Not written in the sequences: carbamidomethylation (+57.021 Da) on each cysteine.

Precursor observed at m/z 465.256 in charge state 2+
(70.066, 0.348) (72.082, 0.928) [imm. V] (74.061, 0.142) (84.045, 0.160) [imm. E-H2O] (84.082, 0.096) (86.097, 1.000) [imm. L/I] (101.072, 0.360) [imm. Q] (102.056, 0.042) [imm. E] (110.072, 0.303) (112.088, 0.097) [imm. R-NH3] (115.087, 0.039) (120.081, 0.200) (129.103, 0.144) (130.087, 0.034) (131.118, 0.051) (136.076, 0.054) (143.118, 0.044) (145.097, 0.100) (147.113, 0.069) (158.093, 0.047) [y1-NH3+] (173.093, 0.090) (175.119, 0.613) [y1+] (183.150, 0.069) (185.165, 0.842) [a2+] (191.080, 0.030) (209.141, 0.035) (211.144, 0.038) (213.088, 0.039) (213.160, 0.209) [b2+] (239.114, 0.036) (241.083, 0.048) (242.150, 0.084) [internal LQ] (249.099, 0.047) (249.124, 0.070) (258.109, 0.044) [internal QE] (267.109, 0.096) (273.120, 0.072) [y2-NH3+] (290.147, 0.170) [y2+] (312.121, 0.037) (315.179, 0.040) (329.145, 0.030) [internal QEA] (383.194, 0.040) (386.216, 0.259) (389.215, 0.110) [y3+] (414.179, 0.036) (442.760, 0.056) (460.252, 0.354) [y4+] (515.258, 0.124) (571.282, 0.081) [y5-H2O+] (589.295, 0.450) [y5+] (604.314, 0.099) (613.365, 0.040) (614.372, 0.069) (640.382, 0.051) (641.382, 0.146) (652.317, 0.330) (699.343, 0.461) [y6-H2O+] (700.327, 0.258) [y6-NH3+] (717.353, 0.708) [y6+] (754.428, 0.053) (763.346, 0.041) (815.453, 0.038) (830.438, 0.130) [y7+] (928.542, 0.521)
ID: VLQEAVDR
Probability: 0.99
Chemical formula: C39H68N12O14; Intensity explained: 63%; Bond coverage: 7 of 7; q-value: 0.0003; Protein's organism: Streptomyces rimosus; Observed mass: 928.497 Da

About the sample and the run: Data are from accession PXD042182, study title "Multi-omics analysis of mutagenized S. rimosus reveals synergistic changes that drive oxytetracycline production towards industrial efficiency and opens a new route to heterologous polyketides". Sample species: Streptomyces rimosus subsp. rimosus. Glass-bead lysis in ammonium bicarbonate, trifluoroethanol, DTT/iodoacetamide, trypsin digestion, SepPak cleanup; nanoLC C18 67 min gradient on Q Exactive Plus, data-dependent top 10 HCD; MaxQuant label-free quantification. Protease used: trypsin. Fragment m/z values are singly charged equivalents where a charge could be assigned, and as recorded otherwise.